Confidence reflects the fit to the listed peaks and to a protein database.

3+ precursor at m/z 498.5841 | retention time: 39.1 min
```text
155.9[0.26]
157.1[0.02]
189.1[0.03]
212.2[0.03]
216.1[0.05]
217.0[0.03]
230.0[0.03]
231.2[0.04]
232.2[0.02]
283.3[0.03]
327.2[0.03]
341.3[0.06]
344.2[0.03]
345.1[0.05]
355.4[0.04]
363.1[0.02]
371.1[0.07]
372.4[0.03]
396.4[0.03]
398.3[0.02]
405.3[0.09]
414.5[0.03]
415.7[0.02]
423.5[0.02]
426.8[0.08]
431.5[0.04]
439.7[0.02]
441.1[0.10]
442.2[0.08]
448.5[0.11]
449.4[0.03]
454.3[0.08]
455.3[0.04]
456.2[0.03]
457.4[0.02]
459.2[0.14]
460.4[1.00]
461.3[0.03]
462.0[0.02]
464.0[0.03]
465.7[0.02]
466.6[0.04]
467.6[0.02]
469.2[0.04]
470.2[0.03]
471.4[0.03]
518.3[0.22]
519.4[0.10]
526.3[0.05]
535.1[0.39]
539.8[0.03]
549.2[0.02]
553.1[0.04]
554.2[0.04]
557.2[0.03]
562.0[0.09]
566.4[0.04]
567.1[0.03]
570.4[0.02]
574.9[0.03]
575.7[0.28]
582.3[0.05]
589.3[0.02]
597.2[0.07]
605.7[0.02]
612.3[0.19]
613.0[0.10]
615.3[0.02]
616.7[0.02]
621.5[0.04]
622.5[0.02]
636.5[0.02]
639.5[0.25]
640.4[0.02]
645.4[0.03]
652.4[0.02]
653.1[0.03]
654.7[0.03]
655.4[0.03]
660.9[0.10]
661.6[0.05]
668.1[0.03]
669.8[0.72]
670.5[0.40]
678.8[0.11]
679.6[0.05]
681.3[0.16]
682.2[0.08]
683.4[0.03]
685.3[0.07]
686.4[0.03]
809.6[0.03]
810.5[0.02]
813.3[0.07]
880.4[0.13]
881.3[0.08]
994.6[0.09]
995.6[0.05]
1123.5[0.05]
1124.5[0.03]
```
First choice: DTKNPEKYFSKH [99%]
Elemental formula: C67H100N18O21 | Calculated monoisotopic mass: 1492.7310 Da | Share of listed intensity explained: 49% | Bonds covered: 8 of 11 | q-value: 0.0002 | Source protein: Peroxiredoxin tpx1 (tpx1, O74887) | Residues: 181-192 | Organism: Schizosaccharomyces pombe | Measured neutral mass: 1492.730 Da | Residues the ladder does not order: P5-E6, Y8-F9, S10-K11
What each peak is: 155.9 y1; 345.1 b3; 371.1 y3; 405.3 y6++; 426.8 y10+++; 441.1 b4-H2O or b11-H2O+++; 459.2 b4; 460.4 y11+++; 518.3 y4 or y8++; 575.7 y9++; 639.5 y10++; 660.9 b11-H2O++; 669.8 b11++; 681.3 y5; 682.2 y5 iso1; 685.3 b6; 686.4 b6 iso1; 813.3 b7; 1123.5 b9; 1124.5 b9 iso1

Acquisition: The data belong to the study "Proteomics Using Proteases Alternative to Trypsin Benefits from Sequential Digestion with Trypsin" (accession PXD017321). The sample was taken from Schizosaccharomyces pombe OY26. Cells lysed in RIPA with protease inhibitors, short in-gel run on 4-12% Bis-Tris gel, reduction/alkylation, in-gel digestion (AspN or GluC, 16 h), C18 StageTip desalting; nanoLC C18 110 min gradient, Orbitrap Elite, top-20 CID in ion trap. Experimental condition: strain: oy26; material: whole cell lysate; extract: in-gel digest with AspN. Digestion of the proteins employed Asp-N. The fragmentation method was CID, and the measurements were made on LTQ Orbitrap Elite. MS2 resolution: low (0.5 m/z tolerance).